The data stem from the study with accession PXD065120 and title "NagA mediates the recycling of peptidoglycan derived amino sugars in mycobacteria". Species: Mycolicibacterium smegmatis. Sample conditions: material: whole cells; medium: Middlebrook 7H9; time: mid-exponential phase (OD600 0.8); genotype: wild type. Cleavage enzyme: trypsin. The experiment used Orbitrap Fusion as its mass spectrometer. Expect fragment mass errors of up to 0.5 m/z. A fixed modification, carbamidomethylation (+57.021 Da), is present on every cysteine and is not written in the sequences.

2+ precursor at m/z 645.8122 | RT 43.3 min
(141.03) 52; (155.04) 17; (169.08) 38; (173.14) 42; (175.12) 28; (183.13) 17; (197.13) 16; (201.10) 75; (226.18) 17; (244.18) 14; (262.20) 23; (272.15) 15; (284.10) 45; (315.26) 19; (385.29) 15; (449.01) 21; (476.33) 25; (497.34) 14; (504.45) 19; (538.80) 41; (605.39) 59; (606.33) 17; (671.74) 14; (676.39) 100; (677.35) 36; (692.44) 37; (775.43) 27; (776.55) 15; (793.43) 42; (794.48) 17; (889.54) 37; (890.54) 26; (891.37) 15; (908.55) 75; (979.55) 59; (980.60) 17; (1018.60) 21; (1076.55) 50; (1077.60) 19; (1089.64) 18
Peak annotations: 175.12 is y1, 197.13 is b2-H2O, 244.18 is y2-H2O, 262.20 is y2, 284.10 is a3, 504.45 is y4, 538.80 is y10²⁺, 605.39 is y5, 606.33 is y5 M+1, 692.44 is y6, 775.43 is y7-H2O, 776.55 is y7-H2O M+1, 793.43 is y7, 794.48 is y7 M+1, 908.55 is y8, 979.55 is y9, 980.60 is y9 M+1, 1076.55 is y10, 1077.60 is y10 M+1
Best hit: (ac)-TAPADTSTLESR
Certainty: 99%
Modifications: acetylation on the N-terminus
Molecular formula: C52H87N15O23
Calculated monoisotopic mass: 1289.6099 Da
Share of listed intensity explained: 49%
Bonds covered: 9 of 11
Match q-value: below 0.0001
Precursor neutral mass: 1289.610 Da
Stretches of unproven order: T1-A2, L9-E10